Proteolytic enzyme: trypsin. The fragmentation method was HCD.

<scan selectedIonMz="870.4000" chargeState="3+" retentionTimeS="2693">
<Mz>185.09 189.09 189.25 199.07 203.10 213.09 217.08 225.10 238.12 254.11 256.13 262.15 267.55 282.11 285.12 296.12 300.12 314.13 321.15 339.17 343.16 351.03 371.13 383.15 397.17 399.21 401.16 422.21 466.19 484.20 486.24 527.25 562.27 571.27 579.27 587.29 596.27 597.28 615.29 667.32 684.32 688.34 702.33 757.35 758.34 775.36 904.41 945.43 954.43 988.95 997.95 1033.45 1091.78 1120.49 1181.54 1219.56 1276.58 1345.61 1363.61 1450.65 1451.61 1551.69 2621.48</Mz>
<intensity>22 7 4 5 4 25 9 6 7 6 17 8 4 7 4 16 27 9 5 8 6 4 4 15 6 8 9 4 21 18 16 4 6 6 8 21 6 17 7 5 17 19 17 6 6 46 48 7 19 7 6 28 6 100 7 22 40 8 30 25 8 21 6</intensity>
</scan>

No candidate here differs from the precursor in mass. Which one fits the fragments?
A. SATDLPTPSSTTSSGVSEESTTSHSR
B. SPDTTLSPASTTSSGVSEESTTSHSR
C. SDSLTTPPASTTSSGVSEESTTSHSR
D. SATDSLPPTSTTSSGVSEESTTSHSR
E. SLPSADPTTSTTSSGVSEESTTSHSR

B = SPDTTLSPASTTSSGVSEESTTSHSR.

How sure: 99%
Labelled peaks:
* 185.09 = b2+
* 189.09 = internal-ST
* 199.07 = internal-DT-H2O
* 203.10 = internal-TT
* 213.09 = internal-PD
* 217.08 = internal-DT
* 225.10 = internal-SH
* 238.12 = internal-SPA-H2O
* 256.13 = internal-SPA
* 262.15 = y2+
* 282.11 = b3-H2O+
* 296.12 = internal-PDT-H2O
* 300.12 = b3+
* 314.13 = internal-PDT
* 343.16 = internal-SPAS
* 383.15 = b4-H2O+
* 399.21 = y3+
* 401.16 = b4+
* 484.20 = b5-H2O+
* 486.24 = y4+
* 587.29 = y5+
* 597.28 = b6-H2O+
* 615.29 = b6+
* 684.32 = b7-H2O+
* 688.34 = y6+
* 702.33 = b7+
* 757.35 = y7-H2O+
* 758.34 = y7-NH3+
* 775.36 = y7+
* 904.41 = y8+
* 945.43 = y19-H2O++
* 954.43 = y19++
* 988.95 = y20-H2O++
* 997.95 = y20++
* 1033.45 = y9+
* 1120.49 = y10+
* 1219.56 = y11+
* 1276.58 = y12+
* 1345.61 = y13-H2O+
* 1363.61 = y13+
* 1450.65 = y14+
* 1551.69 = y15+